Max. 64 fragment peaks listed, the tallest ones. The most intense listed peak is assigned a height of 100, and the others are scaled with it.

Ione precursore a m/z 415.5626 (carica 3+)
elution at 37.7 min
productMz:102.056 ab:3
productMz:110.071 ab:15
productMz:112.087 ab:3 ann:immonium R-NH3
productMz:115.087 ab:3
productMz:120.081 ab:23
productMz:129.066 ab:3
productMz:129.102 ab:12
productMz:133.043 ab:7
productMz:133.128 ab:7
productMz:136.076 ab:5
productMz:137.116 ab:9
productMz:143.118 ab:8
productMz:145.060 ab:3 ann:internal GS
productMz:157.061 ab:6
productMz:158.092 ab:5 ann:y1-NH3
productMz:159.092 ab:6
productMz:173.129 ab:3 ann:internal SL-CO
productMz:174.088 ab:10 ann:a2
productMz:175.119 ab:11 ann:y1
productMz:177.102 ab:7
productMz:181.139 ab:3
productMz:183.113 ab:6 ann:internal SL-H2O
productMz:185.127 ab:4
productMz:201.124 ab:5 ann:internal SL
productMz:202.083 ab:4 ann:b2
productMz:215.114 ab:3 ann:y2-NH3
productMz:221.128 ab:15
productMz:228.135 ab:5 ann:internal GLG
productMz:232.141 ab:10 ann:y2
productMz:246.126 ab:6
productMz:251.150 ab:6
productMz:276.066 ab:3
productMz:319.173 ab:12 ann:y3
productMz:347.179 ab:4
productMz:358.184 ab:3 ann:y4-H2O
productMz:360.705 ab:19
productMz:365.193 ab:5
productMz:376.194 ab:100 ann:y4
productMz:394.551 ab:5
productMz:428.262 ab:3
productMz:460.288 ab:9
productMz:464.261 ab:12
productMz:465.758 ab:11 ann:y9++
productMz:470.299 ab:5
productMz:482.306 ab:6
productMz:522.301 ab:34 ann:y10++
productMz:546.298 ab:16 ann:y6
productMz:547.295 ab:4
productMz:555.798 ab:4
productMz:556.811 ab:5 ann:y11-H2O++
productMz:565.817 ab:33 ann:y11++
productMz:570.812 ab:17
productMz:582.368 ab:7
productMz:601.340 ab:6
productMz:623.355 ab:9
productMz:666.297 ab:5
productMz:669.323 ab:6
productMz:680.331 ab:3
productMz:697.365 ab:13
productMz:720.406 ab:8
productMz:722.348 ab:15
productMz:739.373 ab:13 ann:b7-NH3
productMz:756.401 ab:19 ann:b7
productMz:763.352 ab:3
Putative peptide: NSLRLDGLGSGR, high
Calculated mass: 1243.6633 Da
Mass error: +2.1 ppm
Share of listed intensity explained: 50%
Bonds covered: 9 of 11
Source protein: Magnesium transporter MRS2 homolog, mitochondrial (MRS2, Q9HD23)
Organism: Homo sapiens

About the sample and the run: The analysed material came from Homo sapiens. Sample conditions: extract: whole proteome; method: triplex SILAC (light/medium/heavy), basic reversed-phase fractionation, Q Exactive; silac mix: light lenalidomide 1 uM, medium lenalidomide 10 uM, heavy DMSO; fraction: 05. Proteins were cut into peptides with trypsin. Peptides were fragmented with HCD.